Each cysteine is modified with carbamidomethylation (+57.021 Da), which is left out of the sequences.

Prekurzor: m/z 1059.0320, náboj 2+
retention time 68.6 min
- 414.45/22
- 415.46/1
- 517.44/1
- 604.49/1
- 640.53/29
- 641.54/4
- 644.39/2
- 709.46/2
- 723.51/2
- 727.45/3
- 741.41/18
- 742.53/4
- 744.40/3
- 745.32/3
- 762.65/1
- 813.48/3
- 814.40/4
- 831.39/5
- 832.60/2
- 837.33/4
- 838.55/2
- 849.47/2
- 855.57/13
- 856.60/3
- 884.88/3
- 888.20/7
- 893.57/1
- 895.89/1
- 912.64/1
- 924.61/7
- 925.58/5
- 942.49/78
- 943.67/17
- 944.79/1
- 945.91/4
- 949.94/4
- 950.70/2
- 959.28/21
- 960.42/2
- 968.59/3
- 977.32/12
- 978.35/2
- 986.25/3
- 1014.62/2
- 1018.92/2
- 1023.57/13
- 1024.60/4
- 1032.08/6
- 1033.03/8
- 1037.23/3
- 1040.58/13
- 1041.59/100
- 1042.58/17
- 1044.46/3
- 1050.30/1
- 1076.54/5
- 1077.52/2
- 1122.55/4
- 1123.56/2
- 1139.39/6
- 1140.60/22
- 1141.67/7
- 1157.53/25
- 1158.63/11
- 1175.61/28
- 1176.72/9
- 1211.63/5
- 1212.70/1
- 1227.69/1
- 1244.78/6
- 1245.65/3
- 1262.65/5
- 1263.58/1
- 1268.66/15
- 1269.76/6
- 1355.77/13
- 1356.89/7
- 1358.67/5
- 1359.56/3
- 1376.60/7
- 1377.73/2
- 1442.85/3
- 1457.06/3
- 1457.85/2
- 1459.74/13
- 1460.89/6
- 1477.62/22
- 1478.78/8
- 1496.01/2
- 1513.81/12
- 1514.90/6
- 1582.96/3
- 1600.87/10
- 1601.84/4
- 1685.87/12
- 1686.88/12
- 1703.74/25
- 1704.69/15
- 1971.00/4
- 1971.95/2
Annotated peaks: 414.45 y4; 640.53 y6; 741.41 y7; 855.57 y8; 942.49 y9; 1041.59 y10; 1140.60 y11; 1211.63 y12; 1268.66 y13; 1355.77 y14; 1513.81 y16; 1600.87 y17; 959.28 y20++; 977.32 b11; 1076.54 b12; 1175.61 b13; 1262.65 b14; 1376.60 b15; 1477.62 b16; 1703.74 b18; 1971.00 b21; 1023.57 y10-H2O; 1122.55 y11-H2O; 1582.96 y17-H2O; 744.40 b8-H2O; 745.32 b8-NH3; 831.39 b9-H2O; 1157.53 b13-H2O; 1358.67 b15-H2O; 1459.74 b16-H2O; 1685.87 b18-H2O; 415.46 y4 M+1; 641.54 y6 M+1; 742.53 y7 M+1; 856.60 y8 M+1; 943.67 y9 M+1; 978.35 b11 M+1; 1042.58 y10 M+1; 1077.52 b12 M+1; 1141.67 y11 M+1; 1158.63 b13-H2O M+1; 1176.72 b13 M+1; 1212.70 y12 M+1; 1263.58 b14 M+1; 1269.76 y13 M+1; 1356.89 y14 M+1; 1377.73 b15 M+1; 1460.89 b16-H2O M+1; 1478.78 b16 M+1; 1514.90 y16 M+1; 1601.84 y17 M+1; 1686.88 b18-H2O M+1; 1704.69 b18 M+1; 1971.95 b21 M+1
Match: SIMNASGTSGAVVSNTPEPGLK
Posterior probability: 99%
Other possibilities: none close
Elemental formula: C88H149N25O33S
Calculated monoisotopic mass: 2116.0470 Da
Precursor mass error: +1.1 ppm
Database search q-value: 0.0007
Source protein: Phosphopantothenoylcysteine decarboxylase subunit VHS3 (VHS3, Q08438)
Protein positions: 65-86
Species: Saccharomyces cerevisiae
Measured neutral mass: 2116.049 Da
Stretches of unproven order: S1-I2, M3-A5, G7-T8, P17-E18, P19-L21

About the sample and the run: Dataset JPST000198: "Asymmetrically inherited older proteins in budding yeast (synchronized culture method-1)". Material from Saccharomyces cerevisiae was analysed. Conditions of this sample: material: mother cells; treatment: alpha-factor synchronization; time: one cell cycle after G1 release; fraction: fraction 10. The protein sample was treated with trypsin for digestion. Mass spectrometer: LTQ Orbitrap. MS2 resolution: low (0.5 m/z tolerance).